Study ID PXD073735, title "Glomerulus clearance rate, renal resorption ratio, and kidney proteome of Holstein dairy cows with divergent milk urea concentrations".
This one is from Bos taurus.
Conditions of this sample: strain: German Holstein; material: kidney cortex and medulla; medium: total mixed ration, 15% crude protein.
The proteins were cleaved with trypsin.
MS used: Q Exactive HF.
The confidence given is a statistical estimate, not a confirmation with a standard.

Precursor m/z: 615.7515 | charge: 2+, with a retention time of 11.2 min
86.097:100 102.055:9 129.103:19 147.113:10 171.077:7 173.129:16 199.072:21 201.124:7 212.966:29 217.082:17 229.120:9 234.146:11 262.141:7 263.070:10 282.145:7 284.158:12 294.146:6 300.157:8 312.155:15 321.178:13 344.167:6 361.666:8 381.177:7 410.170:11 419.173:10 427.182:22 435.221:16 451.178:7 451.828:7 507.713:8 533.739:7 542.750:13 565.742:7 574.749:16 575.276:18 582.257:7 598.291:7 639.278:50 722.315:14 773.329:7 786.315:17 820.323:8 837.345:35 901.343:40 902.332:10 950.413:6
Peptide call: ESIDM[+15.9949]GM[+15.9949]NSSK
Confidence in the match: 0.99
Lower-ranked matches: none close
Modifications: oxidation on M5 and oxidation on M7
Chemical formula: C46H79N13O22S2
Calculated monoisotopic mass: 1229.4904 Da
Matched intensity: 72%
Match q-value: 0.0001
Protein match: Adrenodoxin, mitochondrial (FDX1, P00257)
Protein positions: 174-184
Precursor neutral mass: 1229.488 Da
Stretches of unproven order: E1-S2
Interpreted peaks:
mz,ion
86.097,immonium L/I
102.055,a1+
129.103,y1-H2O+
147.113,y1+
173.129,internal SI-CO
199.072,b2-H2O+
201.124,internal SI
217.082,b2+
229.120,internal ID
234.146,y2+
263.070,internal DM[+15.9949]
312.155,b3-H2O+
321.178,y3+
419.173,y8-CH4SO++
427.182,b4-H2O+
435.221,y4+
451.178,y8++
507.713,y9++
575.276,y6-CH4SO+
582.257,y5+
639.278,y6+
722.315,y7-CH4SO+
786.315,y7+
837.345,y8-CH4SO+
901.343,y8+